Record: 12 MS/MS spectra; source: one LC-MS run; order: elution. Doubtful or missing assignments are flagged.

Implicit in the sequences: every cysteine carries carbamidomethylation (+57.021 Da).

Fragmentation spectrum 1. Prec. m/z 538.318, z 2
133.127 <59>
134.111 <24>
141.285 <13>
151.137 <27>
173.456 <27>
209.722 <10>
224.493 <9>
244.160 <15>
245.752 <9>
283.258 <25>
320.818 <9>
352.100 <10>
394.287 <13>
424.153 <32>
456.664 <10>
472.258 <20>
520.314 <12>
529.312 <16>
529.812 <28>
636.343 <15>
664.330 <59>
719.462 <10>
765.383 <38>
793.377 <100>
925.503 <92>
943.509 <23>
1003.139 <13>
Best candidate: SR[+6.0201]GEVEEK[+4.0251]K[+4.0251] 55%
Assignments: [(151.14, "y1+"), (283.26, "y2+"), (664.33, "b6+"), (793.38, "b7+"), (925.50, "b8+"), (133.13, "y1-H2O+"), (134.11, "y1-NH3+"), (394.29, "y3-H2O+"), (636.34, "a6+"), (765.38, "a7+"), (529.31, "p-H2O++"), (529.81, "p-NH3++")]

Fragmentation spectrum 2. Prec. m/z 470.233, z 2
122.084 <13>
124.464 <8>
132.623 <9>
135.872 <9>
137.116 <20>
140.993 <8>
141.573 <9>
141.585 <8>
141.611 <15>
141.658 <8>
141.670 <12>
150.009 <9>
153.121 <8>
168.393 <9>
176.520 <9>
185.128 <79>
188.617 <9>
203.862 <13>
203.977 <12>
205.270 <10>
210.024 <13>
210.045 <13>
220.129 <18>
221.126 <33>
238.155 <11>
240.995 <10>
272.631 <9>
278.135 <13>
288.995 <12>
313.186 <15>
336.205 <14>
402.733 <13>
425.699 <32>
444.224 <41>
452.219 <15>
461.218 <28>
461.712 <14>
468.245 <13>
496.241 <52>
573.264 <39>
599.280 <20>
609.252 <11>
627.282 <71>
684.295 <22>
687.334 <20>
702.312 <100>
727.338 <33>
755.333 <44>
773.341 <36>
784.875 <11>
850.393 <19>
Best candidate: AR[+10.0083]EEMQR[+10.0083] 99%
Monoisotopic mass: 938.4507 Da; Protein match: Pre-mRNA-splicing factor CWC25 homolog (CWC25, Q9NXE8)
Assignments: [(185.13, "y1+"), (313.19, "y2+"), (444.22, "y3+"), (573.26, "y4+"), (702.31, "y5+"), (238.16, "b2+"), (496.24, "b4+"), (627.28, "b5+"), (755.33, "b6+"), (278.14, "y4-H2O++"), (684.30, "y5-H2O+"), (221.13, "b2-NH3+"), (468.25, "a4+"), (461.71, "p-NH3++")]

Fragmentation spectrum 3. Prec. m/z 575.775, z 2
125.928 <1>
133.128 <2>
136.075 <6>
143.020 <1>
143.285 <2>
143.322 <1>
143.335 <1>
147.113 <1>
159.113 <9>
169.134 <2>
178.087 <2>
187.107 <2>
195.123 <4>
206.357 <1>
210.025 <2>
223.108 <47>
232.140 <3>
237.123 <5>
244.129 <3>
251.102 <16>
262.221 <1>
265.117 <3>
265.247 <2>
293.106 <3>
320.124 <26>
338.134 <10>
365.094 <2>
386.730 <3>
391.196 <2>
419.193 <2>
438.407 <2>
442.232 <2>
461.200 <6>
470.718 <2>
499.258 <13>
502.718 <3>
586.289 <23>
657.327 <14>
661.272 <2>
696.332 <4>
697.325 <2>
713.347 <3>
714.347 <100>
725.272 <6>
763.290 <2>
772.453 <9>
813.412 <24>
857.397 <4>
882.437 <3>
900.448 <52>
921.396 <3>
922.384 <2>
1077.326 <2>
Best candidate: SYSVGASGSSSR[+6.0201] 99%
Monoisotopic mass: 1149.5358 Da; Protein match: Cleavage and polyadenylation specificity factor subunit 7 (CPSF7, Q8N684)
Assignments: [(442.23, "y4+"), (499.26, "y5+"), (586.29, "y6+"), (657.33, "y7+"), (714.35, "y8+"), (813.41, "y9+"), (900.45, "y10+"), (251.10, "b2+"), (338.13, "b3+"), (696.33, "y8-H2O+"), (697.33, "y8-NH3+"), (882.44, "y10-H2O+"), (320.12, "b3-H2O+"), (419.19, "b4-H2O+"), (223.11, "a2+"), (159.11, "internal-SV-CO"), (187.11, "internal-SV"), (244.13, "internal-SVG"), (136.08, "immonium Y")]

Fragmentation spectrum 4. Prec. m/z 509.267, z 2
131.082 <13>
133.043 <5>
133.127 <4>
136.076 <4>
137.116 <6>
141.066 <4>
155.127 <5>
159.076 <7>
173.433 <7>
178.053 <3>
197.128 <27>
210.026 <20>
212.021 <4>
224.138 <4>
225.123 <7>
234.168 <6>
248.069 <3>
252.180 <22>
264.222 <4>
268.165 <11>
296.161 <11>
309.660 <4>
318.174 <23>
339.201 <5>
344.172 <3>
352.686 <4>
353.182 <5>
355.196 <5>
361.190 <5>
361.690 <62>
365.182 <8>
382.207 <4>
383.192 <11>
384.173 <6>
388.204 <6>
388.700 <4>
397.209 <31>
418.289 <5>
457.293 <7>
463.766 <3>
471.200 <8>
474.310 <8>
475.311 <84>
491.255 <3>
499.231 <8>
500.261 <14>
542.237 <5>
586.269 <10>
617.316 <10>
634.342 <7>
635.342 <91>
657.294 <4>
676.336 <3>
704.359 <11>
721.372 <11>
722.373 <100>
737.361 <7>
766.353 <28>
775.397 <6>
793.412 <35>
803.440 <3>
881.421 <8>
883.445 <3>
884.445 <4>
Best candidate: none found

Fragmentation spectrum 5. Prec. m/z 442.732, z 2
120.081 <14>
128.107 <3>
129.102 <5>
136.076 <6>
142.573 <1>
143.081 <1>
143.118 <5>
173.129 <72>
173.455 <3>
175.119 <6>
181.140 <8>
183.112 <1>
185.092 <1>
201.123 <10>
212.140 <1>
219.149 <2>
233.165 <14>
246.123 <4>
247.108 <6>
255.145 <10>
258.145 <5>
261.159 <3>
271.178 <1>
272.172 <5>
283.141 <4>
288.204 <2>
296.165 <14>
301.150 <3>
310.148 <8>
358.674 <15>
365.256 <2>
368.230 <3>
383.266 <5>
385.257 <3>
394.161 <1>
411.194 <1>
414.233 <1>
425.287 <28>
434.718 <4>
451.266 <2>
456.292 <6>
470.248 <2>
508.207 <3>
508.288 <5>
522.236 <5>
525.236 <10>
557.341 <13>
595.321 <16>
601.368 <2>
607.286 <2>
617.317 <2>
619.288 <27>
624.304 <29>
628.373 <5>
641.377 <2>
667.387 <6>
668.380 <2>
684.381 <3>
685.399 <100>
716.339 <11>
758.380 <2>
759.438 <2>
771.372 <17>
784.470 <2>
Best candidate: IFVNDDR[+6.0201] 99%
Monoisotopic mass: 883.4495 Da; Protein match: Interleukin enhancer-binding factor 3 (ILF3, Q12906)
Assignments: [(181.14, "y1+"), (296.17, "y2+"), (411.19, "y3+"), (525.24, "y4+"), (624.30, "y5+"), (771.37, "y6+"), (261.16, "b2+"), (394.16, "y3-NH3+"), (508.21, "y4-NH3+"), (233.17, "a2+"), (120.08, "immonium F")]

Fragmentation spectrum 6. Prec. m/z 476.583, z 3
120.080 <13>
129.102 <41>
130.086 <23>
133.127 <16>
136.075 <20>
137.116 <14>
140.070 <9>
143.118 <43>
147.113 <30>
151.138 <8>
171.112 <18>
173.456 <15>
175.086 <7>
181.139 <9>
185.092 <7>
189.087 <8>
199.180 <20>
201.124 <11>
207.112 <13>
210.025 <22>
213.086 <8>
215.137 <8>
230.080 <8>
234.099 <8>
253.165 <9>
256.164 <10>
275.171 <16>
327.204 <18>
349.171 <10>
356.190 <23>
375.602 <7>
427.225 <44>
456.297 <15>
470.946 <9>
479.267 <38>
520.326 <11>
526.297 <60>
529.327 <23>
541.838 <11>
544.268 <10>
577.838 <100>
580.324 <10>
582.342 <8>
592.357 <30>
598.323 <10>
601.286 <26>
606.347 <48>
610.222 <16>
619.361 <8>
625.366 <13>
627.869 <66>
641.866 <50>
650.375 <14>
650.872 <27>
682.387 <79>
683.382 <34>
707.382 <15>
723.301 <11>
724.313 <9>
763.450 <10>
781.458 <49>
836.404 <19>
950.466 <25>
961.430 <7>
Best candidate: LLGGHNEDLPSNR[+6.0201] 90%
Monoisotopic mass: 1426.7260 Da; Protein match: BUD13 homolog (BUD13, Q9BRD0)
Assignments: [(181.14, "y1+"), (479.27, "y4+"), (592.36, "y5+"), (707.38, "y6+"), (950.47, "y8+"), (544.27, "y9++"), (601.29, "y11++"), (836.40, "b8+"), (199.18, "a2+")]

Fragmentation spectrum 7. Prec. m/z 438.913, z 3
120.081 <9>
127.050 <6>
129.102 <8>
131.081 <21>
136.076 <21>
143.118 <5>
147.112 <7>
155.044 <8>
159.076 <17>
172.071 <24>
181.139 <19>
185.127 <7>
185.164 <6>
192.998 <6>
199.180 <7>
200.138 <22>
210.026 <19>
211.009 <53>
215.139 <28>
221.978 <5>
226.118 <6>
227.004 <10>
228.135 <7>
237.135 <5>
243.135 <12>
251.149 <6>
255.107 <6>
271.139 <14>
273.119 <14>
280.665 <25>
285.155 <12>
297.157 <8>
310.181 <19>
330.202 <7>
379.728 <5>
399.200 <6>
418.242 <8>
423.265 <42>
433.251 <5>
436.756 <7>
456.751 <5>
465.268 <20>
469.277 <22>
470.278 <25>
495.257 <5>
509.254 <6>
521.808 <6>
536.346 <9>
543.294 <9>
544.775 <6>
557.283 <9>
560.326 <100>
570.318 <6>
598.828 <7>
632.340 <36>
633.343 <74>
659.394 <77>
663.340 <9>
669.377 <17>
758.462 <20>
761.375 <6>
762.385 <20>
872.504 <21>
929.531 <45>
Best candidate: TGNLGNVVHIER[+6.0201] 99%
Monoisotopic mass: 1313.7147 Da; Protein match: Ribosomal protein eL22-like (RPL22L1, Q6P5R6)
Assignments: [(181.14, "y1+"), (310.18, "y2+"), (423.27, "y3+"), (560.33, "y4+"), (280.67, "y4++"), (659.39, "y5+"), (330.20, "y5++"), (758.46, "y6+"), (872.50, "y7+"), (436.76, "y7++"), (929.53, "y8+"), (465.27, "y8++"), (521.81, "y9++"), (159.08, "b2+"), (273.12, "b3+"), (543.29, "y4-NH3+"), (456.75, "y8-NH3++"), (570.32, "y10-NH3++"), (598.83, "y11-NH3++"), (255.11, "b3-H2O+"), (131.08, "a2+"), (172.07, "internal-GN"), (200.14, "internal-NL-CO"), (215.14, "internal-IE-CO"), (228.14, "internal-NL"), (237.14, "internal-VH"), (243.14, "internal-IE"), (251.15, "internal-HI"), (271.14, "internal-GNV"), (285.16, "internal-GNL"), (399.20, "internal-NLGN")]

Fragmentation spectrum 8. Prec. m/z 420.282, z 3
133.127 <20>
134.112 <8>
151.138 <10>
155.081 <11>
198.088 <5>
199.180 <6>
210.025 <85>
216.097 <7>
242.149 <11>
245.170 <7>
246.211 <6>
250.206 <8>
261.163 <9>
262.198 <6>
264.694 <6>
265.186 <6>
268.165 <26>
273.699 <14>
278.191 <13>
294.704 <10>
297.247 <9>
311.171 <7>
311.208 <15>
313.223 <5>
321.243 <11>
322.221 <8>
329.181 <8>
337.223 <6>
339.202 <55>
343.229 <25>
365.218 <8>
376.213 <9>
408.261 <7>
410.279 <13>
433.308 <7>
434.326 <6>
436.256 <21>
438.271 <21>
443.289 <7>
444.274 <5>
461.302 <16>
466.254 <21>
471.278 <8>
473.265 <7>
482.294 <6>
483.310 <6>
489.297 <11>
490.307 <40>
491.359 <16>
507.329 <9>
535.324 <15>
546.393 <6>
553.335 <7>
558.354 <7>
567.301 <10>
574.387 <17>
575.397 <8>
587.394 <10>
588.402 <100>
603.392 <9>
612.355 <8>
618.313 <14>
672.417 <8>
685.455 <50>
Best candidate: LK[+4.0251]QSLPPGLAVK[+4.0251] 99%
Monoisotopic mass: 1257.8260 Da; Protein match: Large ribosomal subunit protein eL38 (RPL38, P63173)
Assignments: [(151.14, "y1+"), (250.21, "y2+"), (321.24, "y3+"), (434.33, "y4+"), (588.40, "y6+"), (294.70, "y6++"), (685.46, "y7+"), (343.23, "y7++"), (443.29, "y9++"), (246.21, "b2+"), (461.30, "b4+"), (574.39, "b5+"), (133.13, "y1-H2O+"), (134.11, "y1-NH3+"), (444.27, "b4-NH3+"), (433.31, "a4+"), (546.39, "a5+"), (242.15, "internal-GLA"), (268.17, "internal-PGL"), (311.17, "internal-QSL-H2O"), (329.18, "internal-QSL"), (339.20, "internal-PGLA"), (365.22, "internal-LPPG"), (436.26, "internal-PPGLA"), (438.27, "internal-PGLAV"), (535.32, "internal-PPGLAV")]

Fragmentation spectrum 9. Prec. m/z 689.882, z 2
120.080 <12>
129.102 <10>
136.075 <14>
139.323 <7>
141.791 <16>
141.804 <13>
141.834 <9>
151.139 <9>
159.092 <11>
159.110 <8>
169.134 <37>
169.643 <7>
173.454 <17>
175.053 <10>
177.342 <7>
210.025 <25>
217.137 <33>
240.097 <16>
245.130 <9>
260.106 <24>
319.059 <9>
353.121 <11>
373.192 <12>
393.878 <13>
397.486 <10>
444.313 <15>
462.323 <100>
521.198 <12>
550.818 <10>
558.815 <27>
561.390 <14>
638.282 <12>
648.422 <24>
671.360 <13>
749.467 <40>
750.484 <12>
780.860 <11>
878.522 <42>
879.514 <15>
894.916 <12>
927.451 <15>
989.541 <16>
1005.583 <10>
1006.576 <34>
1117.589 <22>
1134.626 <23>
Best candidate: IMQQETSVPTLK[+4.0251] 99%
Monoisotopic mass: 1377.7476 Da; Protein match: FMR1-interacting protein NUFIP2 (NUFIP2, Q7Z417)
Assignments: [(151.14, "y1+"), (462.32, "y4+"), (561.39, "y5+"), (648.42, "y6+"), (749.47, "y7+"), (878.52, "y8+"), (1006.58, "y9+"), (1134.63, "y10+"), (245.13, "b2+"), (373.19, "b3+"), (444.31, "y4-H2O+"), (989.54, "y9-NH3+"), (1117.59, "y10-NH3+"), (558.82, "y10-H2O++"), (217.14, "a2+"), (260.11, "internal-MQ")]

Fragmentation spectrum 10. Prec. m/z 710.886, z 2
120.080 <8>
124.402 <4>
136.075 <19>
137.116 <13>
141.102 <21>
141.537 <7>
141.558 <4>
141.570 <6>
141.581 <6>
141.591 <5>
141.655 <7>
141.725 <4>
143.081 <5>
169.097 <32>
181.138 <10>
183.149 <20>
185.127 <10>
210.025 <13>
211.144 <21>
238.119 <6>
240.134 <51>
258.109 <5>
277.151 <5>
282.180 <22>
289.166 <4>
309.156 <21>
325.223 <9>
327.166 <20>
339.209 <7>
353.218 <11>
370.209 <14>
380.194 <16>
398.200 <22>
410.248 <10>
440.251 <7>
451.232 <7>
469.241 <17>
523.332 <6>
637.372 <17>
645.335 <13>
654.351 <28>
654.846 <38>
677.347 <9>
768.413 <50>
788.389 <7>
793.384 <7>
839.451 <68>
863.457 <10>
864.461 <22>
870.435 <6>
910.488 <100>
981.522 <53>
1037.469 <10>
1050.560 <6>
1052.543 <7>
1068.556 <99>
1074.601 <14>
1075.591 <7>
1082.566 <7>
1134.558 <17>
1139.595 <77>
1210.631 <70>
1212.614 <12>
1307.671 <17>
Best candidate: IPAASAAAMNLASAR[+6.0201] 99%
Monoisotopic mass: 1419.7600 Da; Protein match: Serine/arginine repetitive matrix protein 2 (SRRM2, Q9UQ35)
Assignments: [(181.14, "y1+"), (339.21, "y3+"), (410.25, "y4+"), (523.33, "y5+"), (637.37, "y6+"), (768.41, "y7+"), (839.45, "y8+"), (910.49, "y9+"), (981.52, "y10+"), (1068.56, "y11+"), (1139.60, "y12+"), (1210.63, "y13+"), (654.35, "y14++"), (211.14, "b2+"), (282.18, "b3+"), (353.22, "b4+"), (440.25, "b5+"), (1082.57, "b12+"), (645.34, "y14-H2O++"), (183.15, "a2+"), (325.22, "a4+"), (141.10, "internal-PA-CO"), (143.08, "internal-AA"), (169.10, "internal-PA"), (185.13, "internal-LA"), (240.13, "internal-PAA"), (327.17, "internal-PAAS"), (469.24, "internal-PAASAA")]

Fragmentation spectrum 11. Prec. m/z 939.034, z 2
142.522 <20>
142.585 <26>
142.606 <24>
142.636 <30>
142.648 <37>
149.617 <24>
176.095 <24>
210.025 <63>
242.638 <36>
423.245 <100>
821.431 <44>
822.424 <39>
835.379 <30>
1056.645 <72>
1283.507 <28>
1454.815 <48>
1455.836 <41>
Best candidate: GLR[+10.0083]PLELPAVPATEPGNK[+8.0142] 45%
Assignments: [(423.25, "y4+"), (821.43, "y8+"), (1056.65, "b10+"), (1454.82, "b14+")]

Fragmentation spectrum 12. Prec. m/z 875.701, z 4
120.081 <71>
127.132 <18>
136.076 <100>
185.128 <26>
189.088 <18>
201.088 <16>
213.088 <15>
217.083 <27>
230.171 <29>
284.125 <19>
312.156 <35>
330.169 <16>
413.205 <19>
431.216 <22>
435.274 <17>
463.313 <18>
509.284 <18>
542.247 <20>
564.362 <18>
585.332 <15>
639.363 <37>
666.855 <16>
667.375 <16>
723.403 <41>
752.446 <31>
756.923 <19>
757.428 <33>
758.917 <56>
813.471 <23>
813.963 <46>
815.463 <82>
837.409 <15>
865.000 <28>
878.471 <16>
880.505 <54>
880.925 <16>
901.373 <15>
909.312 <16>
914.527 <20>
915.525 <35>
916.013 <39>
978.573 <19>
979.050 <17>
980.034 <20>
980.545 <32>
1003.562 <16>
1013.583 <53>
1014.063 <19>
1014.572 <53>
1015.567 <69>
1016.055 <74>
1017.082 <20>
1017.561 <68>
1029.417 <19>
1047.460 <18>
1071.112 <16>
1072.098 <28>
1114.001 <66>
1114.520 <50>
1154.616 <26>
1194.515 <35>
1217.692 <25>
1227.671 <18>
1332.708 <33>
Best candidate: DTLTEEETQFYIAETVLAIDSIHQLGFIHR[+10.0083] 90%
Monoisotopic mass: 3498.7546 Da; Protein match: Serine/threonine-protein kinase 38 (STK38, Q15208)
Assignments: [(185.13, "y1+"), (435.27, "y3+"), (639.36, "y5+"), (752.45, "y6+"), (880.51, "y7+"), (1017.56, "y8+"), (509.28, "y8++"), (1217.69, "y10+"), (1332.71, "y11+"), (666.86, "y11++"), (723.40, "y12++"), (758.92, "y13++"), (815.46, "y14++"), (865.00, "y15++"), (915.53, "y16++"), (980.03, "y17++"), (1015.57, "y18++"), (1072.10, "y19++"), (217.08, "b2+"), (330.17, "b3+"), (431.22, "b4+"), (1047.46, "b9+"), (1194.52, "b10+"), (312.16, "b3-H2O+"), (413.21, "b4-H2O+"), (542.25, "b5-H2O+"), (901.37, "b8-H2O+"), (1029.42, "b9-H2O+"), (189.09, "a2+"), (201.09, "internal-AE"), (120.08, "immonium F"), (136.08, "immonium Y")]

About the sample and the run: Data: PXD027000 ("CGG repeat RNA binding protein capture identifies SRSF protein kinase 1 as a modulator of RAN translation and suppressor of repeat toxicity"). Species sampled: Homo sapiens. The protease used was trypsin. The instrument in this experiment was Orbitrap Fusion; ions were fragmented by HCD.